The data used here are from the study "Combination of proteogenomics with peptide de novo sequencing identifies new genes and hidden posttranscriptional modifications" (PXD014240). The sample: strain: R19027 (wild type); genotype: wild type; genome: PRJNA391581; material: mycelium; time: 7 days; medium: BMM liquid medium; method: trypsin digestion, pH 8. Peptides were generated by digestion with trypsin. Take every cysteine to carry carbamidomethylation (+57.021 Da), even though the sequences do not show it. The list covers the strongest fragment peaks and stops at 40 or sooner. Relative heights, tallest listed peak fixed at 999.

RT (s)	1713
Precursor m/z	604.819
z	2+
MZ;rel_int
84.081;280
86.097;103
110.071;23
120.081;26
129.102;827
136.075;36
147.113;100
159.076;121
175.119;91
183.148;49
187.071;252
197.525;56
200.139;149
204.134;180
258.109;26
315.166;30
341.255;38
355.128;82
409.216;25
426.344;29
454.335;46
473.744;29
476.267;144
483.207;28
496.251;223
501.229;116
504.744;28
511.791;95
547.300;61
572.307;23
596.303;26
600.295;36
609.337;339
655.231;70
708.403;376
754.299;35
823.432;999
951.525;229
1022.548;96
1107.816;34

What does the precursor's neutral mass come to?
From (m/z − 1.00728) × 2 we get 1207.623 Da.

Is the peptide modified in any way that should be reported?
Modifications to report: none.

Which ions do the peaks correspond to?
ion	m/z
y7	823.432
y6	708.403
y5	609.337
immonium K-NH3	84.081
b2	187.071
y8	951.525
y4	496.251
int. AK	200.139
y8++	476.267
a2	159.076
b5	501.229
immonium L/I	86.097
y9++	511.791
y1	175.119
y10++	547.300
b6	600.295
immonium Y	136.075
int. AKD	315.166
precursor-NH3++	596.303
b3	258.109
y3	409.216
a6	572.307

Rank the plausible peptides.
DAAKDVISYAR 99%

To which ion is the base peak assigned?
That peak, m/z 823.432, is y7: the last 7 residues (DVISYAR), charge 1+.

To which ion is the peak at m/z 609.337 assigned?
m/z 609.337 is due to y5, that is, the last 5 residues (ISYAR), charge 1+.